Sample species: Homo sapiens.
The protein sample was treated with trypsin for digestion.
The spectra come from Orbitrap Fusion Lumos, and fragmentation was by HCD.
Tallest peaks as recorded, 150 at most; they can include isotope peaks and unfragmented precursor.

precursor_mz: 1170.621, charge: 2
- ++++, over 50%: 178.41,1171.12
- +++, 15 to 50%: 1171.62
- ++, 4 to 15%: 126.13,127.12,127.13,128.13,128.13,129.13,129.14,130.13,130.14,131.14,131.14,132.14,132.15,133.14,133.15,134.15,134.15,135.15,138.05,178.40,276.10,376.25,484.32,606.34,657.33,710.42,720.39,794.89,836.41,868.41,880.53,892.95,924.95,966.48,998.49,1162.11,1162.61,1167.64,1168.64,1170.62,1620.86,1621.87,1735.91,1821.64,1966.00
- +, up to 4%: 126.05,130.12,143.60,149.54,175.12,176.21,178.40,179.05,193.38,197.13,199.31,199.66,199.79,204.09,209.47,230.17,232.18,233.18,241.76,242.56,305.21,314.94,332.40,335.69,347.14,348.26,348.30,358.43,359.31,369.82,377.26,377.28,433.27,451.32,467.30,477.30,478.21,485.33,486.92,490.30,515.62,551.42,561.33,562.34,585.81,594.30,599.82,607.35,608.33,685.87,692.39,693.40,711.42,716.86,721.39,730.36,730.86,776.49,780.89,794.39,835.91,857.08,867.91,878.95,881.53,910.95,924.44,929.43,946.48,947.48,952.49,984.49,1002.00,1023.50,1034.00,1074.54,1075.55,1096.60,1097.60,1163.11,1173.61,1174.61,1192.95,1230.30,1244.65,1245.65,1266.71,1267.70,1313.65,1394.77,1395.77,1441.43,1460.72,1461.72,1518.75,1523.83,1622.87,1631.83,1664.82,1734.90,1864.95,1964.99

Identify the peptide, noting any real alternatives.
{"(tmtpro)-ATENPEQVASEGLPEPVLR": "99%"}

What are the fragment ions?
175.12 y1 | 484.32 y4 | 710.42 y6 | 880.53 y8 | 1096.60 y10 | 1167.64 y11 | 1266.71 y12 | 1394.77 y13 | 1620.86 y15 | 1734.90 y16 | 1964.99 y18 | 376.25 b1 | 477.30 b2 | 606.34 b3 | 720.39 b4 | 946.48 b6 | 1074.54 b7 | 1173.61 b8 | 1244.65 b9 | 1460.72 b11 | 467.30 y4-NH3 | 348.26 a1 | 692.39 a4 | 1162.11 parent-NH3 2+ | 1170.62 parent 2+ | 305.21 tag ion | 126.13 reporter | 127.12 reporter | 127.13 reporter | 128.13 reporter | 128.13 reporter | 129.13 reporter | 129.14 reporter | 130.13 reporter | 130.14 reporter | 131.14 reporter | 131.14 reporter | 132.14 reporter | 132.15 reporter | 133.14 reporter | 133.15 reporter | 134.15 reporter | 134.15 reporter | 135.15 reporter | 377.26 b1 isotope | 485.33 y4 isotope | 607.35 b3 isotope | 693.40 a4 isotope | 711.42 y6 isotope | 721.39 b4 isotope | 881.53 y8 isotope | 947.48 b6 isotope | 1075.55 b7 isotope | 1097.60 y10 isotope | 1162.61 parent-NH3 2+ isotope | 1163.11 parent-NH3 2+ 2nd isotope | 1168.64 y11 isotope | 1174.61 b8 isotope | 1245.65 b9 isotope | 1267.70 y12 isotope | 1461.72 b11 isotope

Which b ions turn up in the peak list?
b1, b2, b3, b4, b6, b7, b8, b9 and b11.

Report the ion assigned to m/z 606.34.
m/z 606.34 is due to b3, that is, the first 3 residues (ATE), charge 1+.